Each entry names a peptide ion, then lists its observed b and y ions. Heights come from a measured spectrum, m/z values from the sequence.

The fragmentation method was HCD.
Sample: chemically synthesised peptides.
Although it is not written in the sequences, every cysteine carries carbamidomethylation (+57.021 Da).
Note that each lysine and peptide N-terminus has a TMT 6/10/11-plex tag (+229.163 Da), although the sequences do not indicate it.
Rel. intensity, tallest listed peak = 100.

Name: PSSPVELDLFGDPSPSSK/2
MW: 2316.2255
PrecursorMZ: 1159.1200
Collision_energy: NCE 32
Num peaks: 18
376.28 7 y1
414.26 5 b2
463.31 5 y2
501.29 16 b3
647.39 22 y4
697.41 7 b5
734.42 3 y5
826.45 12 b6
831.48 100 y6
939.53 8 b7
946.50 4 y7
1003.53 10 y8
1054.56 18 b8
1150.59 16 y9
1167.65 6 b9
1263.68 7 y10
1371.74 3 b11
1486.76 24 b12

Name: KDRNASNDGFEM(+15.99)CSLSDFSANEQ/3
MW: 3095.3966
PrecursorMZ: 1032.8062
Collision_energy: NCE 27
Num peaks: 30
147.08 21 y1
276.12 13 y2
351.73 20 b2 2+
390.16 21 y3
461.20 10 y4
486.80 3 b4 2+
522.32 5 b5 2+
548.23 11 y5
565.84 5 b6 2+
587.43 2 b1
622.86 11 b7 2+
680.37 100 b8 2+
695.30 10 y6
702.46 7 b2
708.88 7 b9 2+
782.42 26 b10 2+
810.33 3 y7
846.94 43 b11 2+
920.46 26 b12 2+
1000.47 18 b13 2+
1010.44 3 y9
1043.99 18 b14 2+
1100.53 49 b15 2+
1144.05 23 b16 2+
1201.56 52 b17 2+
1275.09 31 b18 2+
1318.61 23 b19 2+
1354.13 28 b20 2+
1359.74 7 b8
1411.15 15 b21 2+

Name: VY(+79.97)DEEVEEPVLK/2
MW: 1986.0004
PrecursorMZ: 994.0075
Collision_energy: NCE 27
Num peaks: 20
329.24 27 b1
376.28 96 y1
489.36 40 y2
572.27 7 b2
588.43 3 y3
685.48 100 y4
687.30 61 b3
814.52 27 y5
816.34 15 b4
943.57 26 y6
1042.63 16 y7
1044.45 25 b6
1171.68 9 y8
1173.49 21 b7
1300.72 25 y9
1302.53 49 b8
1415.75 4 y10
1498.66 8 b10
1611.74 11 b11
1658.78 4 y11

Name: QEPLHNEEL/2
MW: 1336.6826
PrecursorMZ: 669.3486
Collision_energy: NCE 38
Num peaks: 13
132.10 2 y1
261.14 2 y2
358.23 14 b1
417.74 49 b5 2+
474.76 55 b6 2+
487.27 47 b2
539.28 35 b7 2+
584.32 20 b3
603.80 13 b8 2+
641.29 5 y5
697.41 100 b4
834.47 12 b5
948.51 1 b6

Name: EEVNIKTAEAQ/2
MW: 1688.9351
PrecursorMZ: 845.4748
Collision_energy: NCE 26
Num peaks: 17
147.08 2 y1
359.21 9 b1
488.26 12 b2
586.36 20 b6 2+
587.32 11 b3
636.88 21 b7 2+
672.40 34 b8 2+
701.37 12 b4
736.92 100 b9 2+
772.44 84 b10 2+
814.45 18 b5
876.50 17 y6
989.58 5 y7
1103.63 13 y8
1171.71 3 b6
1202.69 10 y9
1331.74 10 y10

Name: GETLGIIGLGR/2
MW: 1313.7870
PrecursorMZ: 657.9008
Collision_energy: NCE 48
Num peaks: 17
175.12 38 y1
232.14 12 y2
287.19 15 b1
345.22 6 y3
402.25 14 y4
416.23 29 b2
515.33 10 y5
517.28 36 b3
628.41 2 y6
630.37 22 b4
685.44 9 y7
687.39 100 b5
798.52 6 y8
800.47 27 b6
899.57 7 y9
913.56 4 b7
970.58 4 b8

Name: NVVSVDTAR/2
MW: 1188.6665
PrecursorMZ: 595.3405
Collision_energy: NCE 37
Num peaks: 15
175.12 75 y1
246.16 9 y2
344.21 40 b1
347.20 100 y3
443.28 41 b2
462.23 5 y4
542.35 41 b3
561.30 4 y5
629.38 39 b4
648.33 18 y6
728.45 13 b5
747.40 30 y7
843.48 86 b6
846.47 21 y8
944.53 15 b7

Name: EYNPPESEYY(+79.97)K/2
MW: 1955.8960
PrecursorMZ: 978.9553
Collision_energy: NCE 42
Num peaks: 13
359.21 100 b1
376.28 31 y1
522.28 47 b2
619.31 19 y2
636.32 54 b3
733.37 8 b4
782.37 15 y3
959.47 2 b6
998.44 7 y5
1046.50 2 b7
1127.49 2 y6
1175.54 2 b8
1321.59 6 y8

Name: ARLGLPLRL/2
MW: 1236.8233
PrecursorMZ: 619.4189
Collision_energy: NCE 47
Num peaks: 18
132.10 9 y1
288.20 29 y2
301.21 53 b1
306.22 6 y5 2+
314.21 38 b4 2+
370.75 35 b5 2+
401.29 6 y3
419.28 100 b6 2+
457.31 44 b2
475.82 21 b7 2+
498.34 38 y4
553.87 21 b8 2+
570.39 6 b3
627.41 29 b4
668.45 59 y6
740.50 38 b5
781.53 21 y7
837.55 9 b6

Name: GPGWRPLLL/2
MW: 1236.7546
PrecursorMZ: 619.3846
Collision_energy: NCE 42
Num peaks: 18
132.10 7 y1
245.19 31 y2
287.19 69 b1
358.27 1 y3
384.24 4 b2
392.23 79 b5 2+
440.75 12 b6 2+
441.27 100 b3
455.32 21 y4
476.29 3 y8 2+
497.30 24 b7 2+
553.84 14 b8 2+
611.42 7 y5
627.35 60 b4
783.45 6 b5
797.50 6 y6
854.52 10 y7
951.58 31 y8

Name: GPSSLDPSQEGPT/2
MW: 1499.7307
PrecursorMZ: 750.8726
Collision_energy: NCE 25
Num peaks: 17
217.12 100 y2
274.14 48 y3
287.19 2 b1
403.18 19 y4
471.28 3 b3
531.24 6 y5
558.31 4 b4
618.27 1 y6
671.39 16 b5
715.33 22 y7
786.42 96 b6
830.35 3 y8
883.47 2 b7
970.50 13 b8
1098.56 30 b9
1227.61 46 b10
1284.63 46 b11